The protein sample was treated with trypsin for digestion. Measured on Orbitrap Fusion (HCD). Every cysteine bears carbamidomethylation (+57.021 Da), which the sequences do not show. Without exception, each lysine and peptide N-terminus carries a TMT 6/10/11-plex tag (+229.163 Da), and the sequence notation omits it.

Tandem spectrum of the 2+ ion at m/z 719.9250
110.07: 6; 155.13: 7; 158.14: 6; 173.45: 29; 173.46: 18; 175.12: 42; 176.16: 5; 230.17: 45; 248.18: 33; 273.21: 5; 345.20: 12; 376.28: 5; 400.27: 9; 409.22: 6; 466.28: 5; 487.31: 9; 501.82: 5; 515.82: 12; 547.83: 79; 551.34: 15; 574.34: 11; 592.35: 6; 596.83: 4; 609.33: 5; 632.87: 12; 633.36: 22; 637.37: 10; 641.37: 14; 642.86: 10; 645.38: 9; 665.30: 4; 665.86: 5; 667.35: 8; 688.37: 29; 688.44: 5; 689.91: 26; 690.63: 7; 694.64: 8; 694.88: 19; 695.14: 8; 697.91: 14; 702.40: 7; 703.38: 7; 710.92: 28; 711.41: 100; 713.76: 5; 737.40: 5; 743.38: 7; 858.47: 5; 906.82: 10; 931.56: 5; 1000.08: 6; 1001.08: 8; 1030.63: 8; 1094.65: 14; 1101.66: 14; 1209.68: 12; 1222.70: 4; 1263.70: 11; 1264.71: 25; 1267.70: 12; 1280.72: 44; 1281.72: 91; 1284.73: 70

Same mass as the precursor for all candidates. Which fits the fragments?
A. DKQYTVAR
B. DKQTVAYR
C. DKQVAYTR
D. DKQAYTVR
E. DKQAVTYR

Option B.

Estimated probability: 99%
What each peak is:
y1: 175.12
intact tag: 230.17
b1: 345.20
y3: 409.22
b4 2+: 466.28
b5 2+: 515.82
y7 2+: 547.83
b6 2+: 551.34
y5: 609.33
b7 2+: 632.87
precursor-H2O 2+: 710.92
precursor-NH3 2+: 711.41
y6: 737.40
b4: 931.56
b5: 1030.63
y7: 1094.65
b6: 1101.66